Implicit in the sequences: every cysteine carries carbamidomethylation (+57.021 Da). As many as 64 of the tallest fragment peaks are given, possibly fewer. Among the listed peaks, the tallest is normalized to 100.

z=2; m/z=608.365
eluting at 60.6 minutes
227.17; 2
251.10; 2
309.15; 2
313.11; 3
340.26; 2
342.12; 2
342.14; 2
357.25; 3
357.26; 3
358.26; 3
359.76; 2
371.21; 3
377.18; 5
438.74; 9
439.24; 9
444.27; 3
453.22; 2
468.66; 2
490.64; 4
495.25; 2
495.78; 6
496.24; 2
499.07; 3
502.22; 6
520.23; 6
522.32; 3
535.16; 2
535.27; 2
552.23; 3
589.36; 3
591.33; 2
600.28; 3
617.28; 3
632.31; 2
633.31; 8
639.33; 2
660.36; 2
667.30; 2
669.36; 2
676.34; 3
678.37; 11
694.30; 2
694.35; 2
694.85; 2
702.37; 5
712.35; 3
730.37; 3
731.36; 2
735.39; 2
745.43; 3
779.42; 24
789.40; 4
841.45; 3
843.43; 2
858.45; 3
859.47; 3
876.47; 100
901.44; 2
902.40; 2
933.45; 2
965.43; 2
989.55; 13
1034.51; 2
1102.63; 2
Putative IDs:
1) LLIPTSFSPLK, firm, 99%
Modified residues: none
Molecular formula: C59H98N12O15
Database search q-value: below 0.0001
Order taken from the database: P9-K11
Peak identities: 357.25 y3 +PLK, 444.27 y4 +S, 591.33 y5 +F, 678.37 y6 +S, 779.42 y7 +T, 876.47 y8 +P, 438.74 y8++, 989.55 y9 +I, 1102.63 y10 +L, 227.17 b2 +LL, 340.26 b3 +I, 859.47 b8, 660.36 y6-H2O, 858.45 y8-H2O, 520.23 internal PTSFS

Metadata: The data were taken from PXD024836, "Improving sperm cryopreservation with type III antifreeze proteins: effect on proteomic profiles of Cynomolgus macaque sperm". Sample details: organism: Macaca fascicularis; material: sperm. For digestion, trypsin was used. MS instrument: timsTOF Pro.